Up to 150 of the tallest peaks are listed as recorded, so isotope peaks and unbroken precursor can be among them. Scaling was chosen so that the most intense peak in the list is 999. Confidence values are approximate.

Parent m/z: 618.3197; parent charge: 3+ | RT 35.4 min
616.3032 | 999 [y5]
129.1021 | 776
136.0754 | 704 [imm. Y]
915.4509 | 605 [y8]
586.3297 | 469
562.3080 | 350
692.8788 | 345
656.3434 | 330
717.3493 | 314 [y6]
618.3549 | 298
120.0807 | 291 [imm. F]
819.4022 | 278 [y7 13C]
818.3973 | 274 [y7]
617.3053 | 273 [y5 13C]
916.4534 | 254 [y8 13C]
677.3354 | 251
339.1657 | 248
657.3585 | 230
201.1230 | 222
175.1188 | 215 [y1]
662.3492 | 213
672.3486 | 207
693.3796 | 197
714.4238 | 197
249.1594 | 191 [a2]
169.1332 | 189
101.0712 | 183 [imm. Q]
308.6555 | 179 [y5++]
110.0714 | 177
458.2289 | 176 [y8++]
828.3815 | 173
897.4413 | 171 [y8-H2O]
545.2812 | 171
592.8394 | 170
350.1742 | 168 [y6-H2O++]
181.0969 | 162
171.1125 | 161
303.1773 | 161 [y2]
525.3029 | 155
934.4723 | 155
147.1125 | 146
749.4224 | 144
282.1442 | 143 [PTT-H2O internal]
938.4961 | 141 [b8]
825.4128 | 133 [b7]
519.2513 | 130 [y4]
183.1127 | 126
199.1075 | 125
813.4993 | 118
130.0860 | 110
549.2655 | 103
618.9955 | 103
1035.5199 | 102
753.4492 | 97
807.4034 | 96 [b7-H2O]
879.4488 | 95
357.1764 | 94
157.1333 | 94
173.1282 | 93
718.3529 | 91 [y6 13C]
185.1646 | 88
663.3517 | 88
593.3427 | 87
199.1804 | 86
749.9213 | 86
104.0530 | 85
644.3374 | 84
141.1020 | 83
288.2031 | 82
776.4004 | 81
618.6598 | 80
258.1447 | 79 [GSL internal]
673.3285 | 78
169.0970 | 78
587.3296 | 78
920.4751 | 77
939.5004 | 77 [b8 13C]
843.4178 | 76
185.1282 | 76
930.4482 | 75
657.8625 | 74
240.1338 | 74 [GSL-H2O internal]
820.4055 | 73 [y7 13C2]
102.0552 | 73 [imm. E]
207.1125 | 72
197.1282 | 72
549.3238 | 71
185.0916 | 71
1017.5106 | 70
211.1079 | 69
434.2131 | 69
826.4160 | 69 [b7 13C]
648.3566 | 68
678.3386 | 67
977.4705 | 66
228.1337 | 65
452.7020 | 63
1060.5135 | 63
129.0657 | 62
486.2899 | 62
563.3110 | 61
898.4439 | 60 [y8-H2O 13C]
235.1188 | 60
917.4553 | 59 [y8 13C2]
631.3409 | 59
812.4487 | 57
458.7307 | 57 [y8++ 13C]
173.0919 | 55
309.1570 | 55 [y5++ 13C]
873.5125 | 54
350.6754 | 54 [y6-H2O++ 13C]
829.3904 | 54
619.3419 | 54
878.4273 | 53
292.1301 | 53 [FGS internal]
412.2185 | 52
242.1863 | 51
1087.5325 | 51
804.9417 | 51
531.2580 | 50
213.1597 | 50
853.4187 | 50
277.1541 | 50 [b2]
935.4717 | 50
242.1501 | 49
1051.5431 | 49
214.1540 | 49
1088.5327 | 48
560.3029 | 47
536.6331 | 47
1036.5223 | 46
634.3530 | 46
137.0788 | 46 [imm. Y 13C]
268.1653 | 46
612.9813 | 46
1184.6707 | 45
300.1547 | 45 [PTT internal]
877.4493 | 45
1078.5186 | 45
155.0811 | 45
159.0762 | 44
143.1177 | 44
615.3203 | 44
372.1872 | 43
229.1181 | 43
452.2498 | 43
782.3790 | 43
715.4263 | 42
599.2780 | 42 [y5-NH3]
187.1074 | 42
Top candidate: YIKEFGSLPTTPSEQR, 0.99
Calculated mass: 1851.9367 Da
Matched intensity: 37%
Backbone bonds with an ion: 9 of 15
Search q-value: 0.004
From protein: Syntaxin-7 (STX7, O15400)
Residues: 69-84
Residues whose order the peaks leave open: Y1-I2, K3-S7, S13-E14

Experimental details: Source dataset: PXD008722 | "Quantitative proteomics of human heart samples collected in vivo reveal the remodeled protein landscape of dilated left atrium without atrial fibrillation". Sample: Homo sapiens. The sample: material: right atrium biopsy; clinical group: mitral valve regurgitation; fraction: 11. Proteins were subjected to digestion with trypsin. Fragmentation was carried out by HCD, with Q Exactive as the instrument.